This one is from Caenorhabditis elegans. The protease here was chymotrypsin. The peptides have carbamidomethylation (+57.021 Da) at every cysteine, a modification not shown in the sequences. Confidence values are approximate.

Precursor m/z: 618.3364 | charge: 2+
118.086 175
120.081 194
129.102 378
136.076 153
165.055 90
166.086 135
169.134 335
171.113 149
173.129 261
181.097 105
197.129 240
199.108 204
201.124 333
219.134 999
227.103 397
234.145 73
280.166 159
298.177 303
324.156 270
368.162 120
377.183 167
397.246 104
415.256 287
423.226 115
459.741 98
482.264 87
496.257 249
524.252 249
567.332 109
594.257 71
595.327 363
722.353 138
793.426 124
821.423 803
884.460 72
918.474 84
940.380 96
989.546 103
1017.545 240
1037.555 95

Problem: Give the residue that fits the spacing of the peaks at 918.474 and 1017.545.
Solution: Observed difference: 99.071. Matching residue: valine (V). Residue mass: 99.068.

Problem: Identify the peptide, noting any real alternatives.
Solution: VKGYFPEPVTV
Confidence: high

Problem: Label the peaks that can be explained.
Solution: 118.086 [y1] | 120.081 [immonium F] | 136.076 [immonium Y] | 169.134 [int(PV-CO)] | 197.129 [int(PV)] | 199.108 [int(PE-CO)] | 201.124 [y2-H2O] | 219.134 [y2] | 227.103 [int(PE)] | 280.166 [int(PVT-H2O)] | 298.177 [int(PVT)] | 324.156 [int(PEP)] | 368.162 [int(GYF)] | 397.246 [y4-H2O] | 415.256 [y4] | 423.226 [int(PEPV)] | 459.741 [b8++] | 496.257 [int(KGYF)] | 567.332 [a5] | 595.327 [b5] | 793.426 [a7] | 821.423 [b7] | 918.474 [b8] | 989.546 [a9] | 1017.545 [b9]

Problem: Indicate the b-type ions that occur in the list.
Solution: b5, b7, b8 and b9.